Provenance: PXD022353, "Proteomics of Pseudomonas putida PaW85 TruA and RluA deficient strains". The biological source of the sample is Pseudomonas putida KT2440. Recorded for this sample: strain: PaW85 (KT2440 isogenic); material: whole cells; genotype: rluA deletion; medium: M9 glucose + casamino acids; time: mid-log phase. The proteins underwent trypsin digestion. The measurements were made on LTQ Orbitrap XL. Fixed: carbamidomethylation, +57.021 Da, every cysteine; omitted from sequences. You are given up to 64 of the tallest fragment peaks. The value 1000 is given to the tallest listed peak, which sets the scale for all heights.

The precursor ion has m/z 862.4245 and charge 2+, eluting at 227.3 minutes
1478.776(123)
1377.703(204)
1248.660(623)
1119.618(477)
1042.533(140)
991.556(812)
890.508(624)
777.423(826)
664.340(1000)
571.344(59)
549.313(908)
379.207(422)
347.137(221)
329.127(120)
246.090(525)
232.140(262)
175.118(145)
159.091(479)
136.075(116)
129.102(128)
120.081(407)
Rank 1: MNTEEQTLIDGLFGR
ID confidence: 90%
Alternatives: nothing close
Mods: none
Theoretical neutral mass: 1722.8247 Da
Precursor error: +5.7 ppm
Explained intensity: 88%
Backbone bonds with an ion: 12 of 14
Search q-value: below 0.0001
Neutral mass: 1722.834 Da
Residues whose order the peaks leave open: M1-N2, G11-L12
Fragment ions:
y_6	664.340
y_5	549.313
y_7	777.423
y_9	991.556
y_8	890.508
y_11	1248.660
b_2	246.090
y_10	1119.618
y_3	379.207
imm F	120.081
y_2	232.140
b_3	347.137
y_12	1377.703
y_1	175.118
b_3-H2O	329.127